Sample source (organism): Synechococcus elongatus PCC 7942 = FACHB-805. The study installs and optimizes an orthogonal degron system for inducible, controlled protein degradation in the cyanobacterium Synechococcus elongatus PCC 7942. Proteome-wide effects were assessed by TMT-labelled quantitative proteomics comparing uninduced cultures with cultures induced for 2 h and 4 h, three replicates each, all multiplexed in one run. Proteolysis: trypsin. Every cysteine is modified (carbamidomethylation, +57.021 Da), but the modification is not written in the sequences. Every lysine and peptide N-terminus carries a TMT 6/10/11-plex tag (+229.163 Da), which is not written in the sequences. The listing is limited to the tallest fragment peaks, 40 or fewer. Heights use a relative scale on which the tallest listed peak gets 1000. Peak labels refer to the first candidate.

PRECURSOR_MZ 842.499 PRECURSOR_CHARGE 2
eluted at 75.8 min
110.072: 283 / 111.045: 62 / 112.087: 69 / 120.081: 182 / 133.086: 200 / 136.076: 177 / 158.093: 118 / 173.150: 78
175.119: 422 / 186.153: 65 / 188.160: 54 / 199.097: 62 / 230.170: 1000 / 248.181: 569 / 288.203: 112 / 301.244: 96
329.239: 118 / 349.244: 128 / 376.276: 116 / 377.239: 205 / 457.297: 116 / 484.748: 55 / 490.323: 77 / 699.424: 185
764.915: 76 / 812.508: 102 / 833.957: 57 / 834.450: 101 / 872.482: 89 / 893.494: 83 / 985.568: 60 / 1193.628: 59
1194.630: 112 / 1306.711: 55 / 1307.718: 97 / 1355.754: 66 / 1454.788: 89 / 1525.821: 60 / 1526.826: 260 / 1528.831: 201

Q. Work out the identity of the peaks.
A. 175.119 is y1, 288.203 is y2, 872.482 is y8, 985.568 is y9, 1355.754 is y12, 329.239 is b1, 457.297 is b2, 699.424 is b4, 812.508 is b5, 158.093 is y1-17, 301.244 is a1, 112.087 is R-17 immonium, 230.170 is intact tag

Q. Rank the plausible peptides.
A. VQIEIPSVTAELR
Probability: 99%

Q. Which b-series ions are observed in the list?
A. b1, b2, b4 and b5.

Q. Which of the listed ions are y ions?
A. y1, y2, y8, y9 and y12.

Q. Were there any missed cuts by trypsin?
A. Missed cleavages: none.